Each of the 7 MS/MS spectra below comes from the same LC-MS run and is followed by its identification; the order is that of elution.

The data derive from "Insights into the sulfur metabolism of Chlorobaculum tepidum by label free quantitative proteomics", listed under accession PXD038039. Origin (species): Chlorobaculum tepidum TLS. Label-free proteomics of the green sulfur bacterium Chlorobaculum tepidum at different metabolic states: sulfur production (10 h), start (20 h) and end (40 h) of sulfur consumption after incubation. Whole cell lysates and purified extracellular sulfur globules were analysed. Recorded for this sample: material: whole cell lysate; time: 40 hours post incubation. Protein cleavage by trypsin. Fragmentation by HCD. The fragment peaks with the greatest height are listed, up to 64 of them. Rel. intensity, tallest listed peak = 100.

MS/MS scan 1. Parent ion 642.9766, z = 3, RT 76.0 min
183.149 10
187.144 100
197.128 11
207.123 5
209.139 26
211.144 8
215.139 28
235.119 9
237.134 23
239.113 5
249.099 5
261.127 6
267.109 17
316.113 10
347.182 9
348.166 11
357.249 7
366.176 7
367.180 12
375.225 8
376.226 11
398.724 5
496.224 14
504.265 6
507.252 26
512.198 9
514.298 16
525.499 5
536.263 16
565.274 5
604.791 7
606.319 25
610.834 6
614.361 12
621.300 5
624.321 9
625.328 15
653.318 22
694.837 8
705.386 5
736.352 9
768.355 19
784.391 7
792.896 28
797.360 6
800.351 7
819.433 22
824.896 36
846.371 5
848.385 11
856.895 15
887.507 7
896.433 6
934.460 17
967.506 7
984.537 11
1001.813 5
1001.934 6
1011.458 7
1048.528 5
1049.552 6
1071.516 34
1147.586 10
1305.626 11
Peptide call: TLLM(+15.99)M(+15.99)PHHDNVVSTSGR, probability 0.99
Precursor mass error: -0.4 ppm
Interpreted peaks: [(187.14, "a2"), (824.90, "y15-CH4SO++"), (1071.52, "y10"), (215.14, "b2"), (507.25, "y5"), (606.32, "y6"), (819.43, "y8"), (653.32, "y12++"), (768.36, "y14-CH4SO++"), (934.46, "y9"), (536.26, "y10++"), (856.90, "y15++"), (1305.63, "y12"), (197.13, "b2-H2O"), (235.12, "internal PH"), (604.79, "y11++"), (800.35, "y14++"), (261.13, "internal LM(+15.99)"), (705.39, "y7"), (207.12, "internal PH-CO")]

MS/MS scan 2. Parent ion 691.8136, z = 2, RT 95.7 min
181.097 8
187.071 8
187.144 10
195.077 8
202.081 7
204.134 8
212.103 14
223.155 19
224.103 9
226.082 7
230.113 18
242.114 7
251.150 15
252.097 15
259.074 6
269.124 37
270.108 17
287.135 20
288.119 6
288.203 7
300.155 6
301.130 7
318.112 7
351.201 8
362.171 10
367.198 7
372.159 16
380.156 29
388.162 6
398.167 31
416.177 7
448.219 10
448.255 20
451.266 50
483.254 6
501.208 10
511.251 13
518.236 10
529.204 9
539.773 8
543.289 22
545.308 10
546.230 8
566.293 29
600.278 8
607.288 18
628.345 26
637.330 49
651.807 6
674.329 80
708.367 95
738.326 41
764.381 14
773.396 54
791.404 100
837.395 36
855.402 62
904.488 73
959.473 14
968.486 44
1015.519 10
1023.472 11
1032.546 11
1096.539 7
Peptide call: ASSNWVMGEVM(+15.99)R, probability 0.90
Precursor mass error: +0.6 ppm
Interpreted peaks: [(674.33, "y6-CH4SO"), (773.40, "y7-CH4SO"), (738.33, "y6"), (837.40, "y7"), (543.29, "y5-CH4SO"), (607.29, "y5"), (959.47, "y8-CH4SO"), (1023.47, "y8"), (518.24, "a5"), (529.20, "b5-NH3"), (546.23, "b5")]
Another precursor seems to contribute: EGTQLM(+15.99)AADYLR [z=2] - b2 187.07, b3 288.12, y2 288.20, b4 416.18, y3 451.27, y4 566.29, y5 637.33, y6 708.37, y7 855.40, y8 968.49, y9 1096.54

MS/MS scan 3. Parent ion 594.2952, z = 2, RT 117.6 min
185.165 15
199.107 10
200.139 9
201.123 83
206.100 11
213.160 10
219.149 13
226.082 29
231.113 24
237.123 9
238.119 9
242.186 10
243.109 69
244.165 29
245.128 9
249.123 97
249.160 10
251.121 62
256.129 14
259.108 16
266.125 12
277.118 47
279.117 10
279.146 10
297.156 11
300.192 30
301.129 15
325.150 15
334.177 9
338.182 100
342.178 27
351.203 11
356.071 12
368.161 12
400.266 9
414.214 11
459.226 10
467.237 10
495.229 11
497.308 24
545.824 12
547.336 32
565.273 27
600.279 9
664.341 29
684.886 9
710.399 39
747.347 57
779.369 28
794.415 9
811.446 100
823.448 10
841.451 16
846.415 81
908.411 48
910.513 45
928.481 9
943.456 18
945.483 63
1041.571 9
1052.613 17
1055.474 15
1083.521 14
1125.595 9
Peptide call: NQVVFFDYR, probability 0.99
Precursor mass error: -1.1 ppm
Interpreted peaks: [(338.18, "y2"), (846.42, "y6"), (243.11, "b2"), (945.48, "y7"), (747.35, "y5"), (226.08, "b2-NH3"), (342.18, "b3"), (325.15, "b3-NH3"), (600.28, "y4")]

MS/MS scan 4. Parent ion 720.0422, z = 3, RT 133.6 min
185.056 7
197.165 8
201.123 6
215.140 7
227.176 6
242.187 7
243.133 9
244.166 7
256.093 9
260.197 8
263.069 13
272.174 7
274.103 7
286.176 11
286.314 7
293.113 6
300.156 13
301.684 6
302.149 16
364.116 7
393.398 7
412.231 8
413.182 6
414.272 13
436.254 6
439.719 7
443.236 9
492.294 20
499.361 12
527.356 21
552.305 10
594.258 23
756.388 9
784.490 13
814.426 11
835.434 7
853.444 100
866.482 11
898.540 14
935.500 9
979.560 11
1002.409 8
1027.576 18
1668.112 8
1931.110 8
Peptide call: KTALISQTTM(+15.99)DVPGFYELK, probability 0.90
Precursor mass error: +0.9 ppm
Interpreted peaks: [(853.44, "y7"), (594.26, "internal PGFYE"), (527.36, "b5"), (1027.58, "b10-CH4SO"), (302.15, "internal PGF"), (414.27, "b4"), (499.36, "a5"), (286.18, "internal TAL"), (552.31, "y4"), (756.39, "y6"), (260.20, "y2"), (835.43, "y7-H2O"), (364.12, "internal TM(+15.99)D"), (242.19, "y2-H2O")]

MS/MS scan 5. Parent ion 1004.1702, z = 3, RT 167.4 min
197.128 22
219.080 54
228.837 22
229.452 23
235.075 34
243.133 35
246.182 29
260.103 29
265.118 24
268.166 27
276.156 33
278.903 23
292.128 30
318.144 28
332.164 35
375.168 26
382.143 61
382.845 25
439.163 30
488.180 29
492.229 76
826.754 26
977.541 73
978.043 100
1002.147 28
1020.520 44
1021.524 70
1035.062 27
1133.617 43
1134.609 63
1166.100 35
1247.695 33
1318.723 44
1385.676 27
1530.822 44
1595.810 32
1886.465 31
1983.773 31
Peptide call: M(+15.99)SFGIQDFDPVVQAEINRPQSFELVK, probability 0.90
Precursor mass error: -0.6 ppm
Interpreted peaks: [(978.04, "y17++ 13C"), (977.54, "y17++"), (382.14, "b3"), (1530.82, "y13"), (1166.10, "y20++"), (235.08, "b2"), (439.16, "b4"), (292.13, "internal SFG"), (246.18, "y2"), (318.14, "b3-CH4SO"), (1035.06, "y18++"), (375.17, "b4-CH4SO")]

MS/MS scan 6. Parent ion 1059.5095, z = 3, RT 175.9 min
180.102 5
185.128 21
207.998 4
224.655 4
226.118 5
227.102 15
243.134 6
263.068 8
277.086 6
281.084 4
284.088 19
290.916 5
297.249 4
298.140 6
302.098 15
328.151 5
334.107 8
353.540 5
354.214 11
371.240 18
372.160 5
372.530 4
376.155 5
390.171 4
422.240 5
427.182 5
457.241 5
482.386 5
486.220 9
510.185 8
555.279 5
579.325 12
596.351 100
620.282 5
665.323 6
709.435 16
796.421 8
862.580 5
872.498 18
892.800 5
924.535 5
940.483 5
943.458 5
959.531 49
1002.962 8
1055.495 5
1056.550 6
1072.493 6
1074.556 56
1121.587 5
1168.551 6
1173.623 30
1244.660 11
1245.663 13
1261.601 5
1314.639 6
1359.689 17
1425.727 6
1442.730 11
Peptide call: ALEGDPEAEKQIM(+15.99)ELM(+15.99)DAVDSYIPQPVR, probability 0.90
Precursor mass error: +0.4 ppm
Interpreted peaks: [(596.35, "y5"), (1074.56, "y9"), (959.53, "y8"), (1173.62, "y10"), (185.13, "b2"), (284.09, "internal EGD-H2O"), (371.24, "y3"), (872.50, "y7"), (1359.69, "y12"), (709.44, "y6"), (302.10, "internal EGD"), (227.10, "internal PE"), (1245.66, "y11 13C"), (579.33, "y5-NH3"), (354.21, "y3-NH3"), (1442.73, "y13-CH4SO"), (1244.66, "y11"), (486.22, "b5"), (263.07, "internal M(+15.99)D"), (334.11, "internal M(+15.99)DA"), (243.13, "internal LE"), (1168.55, "b11"), (1056.55, "y9-H2O"), (277.09, "internal M(+15.99)E"), (298.14, "internal PEA"), (226.12, "internal PQ"), (376.16, "internal LM(+15.99)D"), (555.28, "internal PEAEK"), (427.18, "internal PEAE"), (422.24, "internal PQPV"), (457.24, "internal AEKQ"), (372.16, "internal IM(+15.99)E-H2O"), (390.17, "internal IM(+15.99)E")]

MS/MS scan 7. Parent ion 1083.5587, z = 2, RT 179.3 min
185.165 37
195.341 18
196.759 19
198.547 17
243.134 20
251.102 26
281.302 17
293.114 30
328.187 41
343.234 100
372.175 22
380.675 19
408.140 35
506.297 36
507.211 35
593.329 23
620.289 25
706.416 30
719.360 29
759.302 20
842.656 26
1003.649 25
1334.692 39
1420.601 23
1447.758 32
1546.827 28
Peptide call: VIDYEVIEELEQLSYPVK, probability 0.90
Precursor mass error: -5.3 ppm
Interpreted peaks: [(343.23, "y3"), (328.19, "b3"), (1334.69, "y11"), (185.17, "a2"), (506.30, "y4"), (408.14, "internal DYE"), (507.21, "internal DYEV"), (1447.76, "y12"), (706.42, "y6"), (293.11, "internal YE"), (719.36, "b6"), (1546.83, "y13"), (251.10, "internal SY"), (620.29, "b5"), (593.33, "y5"), (372.18, "internal IEE"), (243.13, "internal IE")]